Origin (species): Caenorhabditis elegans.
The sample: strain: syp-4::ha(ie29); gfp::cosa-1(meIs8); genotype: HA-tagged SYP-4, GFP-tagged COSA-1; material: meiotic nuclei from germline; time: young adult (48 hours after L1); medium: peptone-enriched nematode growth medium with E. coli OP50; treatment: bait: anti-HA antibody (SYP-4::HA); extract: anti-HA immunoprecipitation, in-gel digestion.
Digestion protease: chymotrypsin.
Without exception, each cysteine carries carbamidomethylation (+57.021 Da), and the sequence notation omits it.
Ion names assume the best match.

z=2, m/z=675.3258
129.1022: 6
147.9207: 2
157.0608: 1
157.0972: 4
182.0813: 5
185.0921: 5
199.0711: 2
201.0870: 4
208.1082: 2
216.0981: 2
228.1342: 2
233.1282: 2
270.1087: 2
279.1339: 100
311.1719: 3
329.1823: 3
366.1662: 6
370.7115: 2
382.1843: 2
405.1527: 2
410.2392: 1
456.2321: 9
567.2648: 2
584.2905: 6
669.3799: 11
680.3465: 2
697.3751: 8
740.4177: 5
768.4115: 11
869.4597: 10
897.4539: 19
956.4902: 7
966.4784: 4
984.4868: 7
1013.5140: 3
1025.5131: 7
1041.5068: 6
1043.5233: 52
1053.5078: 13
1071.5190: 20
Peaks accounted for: [(182.0813, "y1+"), (279.1339, "y2+"), (366.1662, "y3+"), (456.2321, "b4+"), (584.2905, "b5+"), (697.3751, "b6+"), (768.4115, "b7+"), (897.4539, "b8+"), (984.4868, "b9+"), (1071.5190, "b10+"), (567.2648, "b5-NH3+"), (680.3465, "b6-NH3+"), (966.4784, "b9-H2O+"), (1053.5078, "b10-H2O+"), (669.3799, "a6+"), (740.4177, "a7+"), (869.4597, "a8+"), (956.4902, "a9+"), (1043.5233, "a10+"), (157.0972, "internal-SP-CO"), (185.0921, "internal-SP"), (201.0870, "internal-AE")]
Best candidate: ANNRQLAESSPY
Conf.: very strong
Other possibilities: none
Cleavages seen: 8 of 11
Protein match: Histidine kinase/HSP90-like ATPase domain-containing protein (hsp-75, Q2L6Y6)
Position in protein: 465-476
Neutral mass: 1348.637 Da